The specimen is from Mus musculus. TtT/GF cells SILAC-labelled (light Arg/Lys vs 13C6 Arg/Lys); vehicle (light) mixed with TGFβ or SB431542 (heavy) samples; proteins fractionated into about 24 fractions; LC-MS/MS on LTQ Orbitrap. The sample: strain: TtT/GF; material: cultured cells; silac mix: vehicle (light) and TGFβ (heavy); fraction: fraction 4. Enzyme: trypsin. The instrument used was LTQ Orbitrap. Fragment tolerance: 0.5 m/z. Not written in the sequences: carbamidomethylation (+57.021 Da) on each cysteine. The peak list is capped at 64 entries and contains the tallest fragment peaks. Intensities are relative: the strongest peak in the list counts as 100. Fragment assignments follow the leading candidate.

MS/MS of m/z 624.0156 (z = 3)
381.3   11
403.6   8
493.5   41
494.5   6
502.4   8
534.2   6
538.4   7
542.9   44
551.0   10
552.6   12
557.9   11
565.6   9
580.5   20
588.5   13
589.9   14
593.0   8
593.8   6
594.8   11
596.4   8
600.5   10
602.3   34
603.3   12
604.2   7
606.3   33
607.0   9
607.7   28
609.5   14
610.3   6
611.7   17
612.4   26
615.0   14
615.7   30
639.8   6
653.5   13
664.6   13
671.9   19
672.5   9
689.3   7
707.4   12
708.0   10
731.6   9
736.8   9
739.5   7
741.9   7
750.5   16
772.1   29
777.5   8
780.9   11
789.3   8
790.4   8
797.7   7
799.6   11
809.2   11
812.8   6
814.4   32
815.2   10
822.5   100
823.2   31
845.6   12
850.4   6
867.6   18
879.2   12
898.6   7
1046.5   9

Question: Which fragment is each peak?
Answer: 822.5: y15^2+, 493.5: y9^2+, 772.1: y14^2+ or b15-H2O^2+, 607.7: y11^2+, 671.9: y12^2+, 653.5: b12^2+, 664.6: y6, 845.6: b16^2+, 879.2: y16^2+, 707.4: y13^2+, 780.9: b15^2+, 381.3: y3, 551.0: y10^2+, 777.5: y7, 538.4: b10-H2O^2+

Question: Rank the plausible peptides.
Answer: ILTEAEIDAHLVALAER[Label:13C(6)]
Estimated confidence: 99%

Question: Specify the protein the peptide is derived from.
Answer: Proteasome subunit alpha type-6 (Psma6, Q9QUM9), residues 229 to 245.

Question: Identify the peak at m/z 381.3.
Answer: At m/z 381.3 the ion is y3, which denotes the last 3 residues (AER), charge 1+.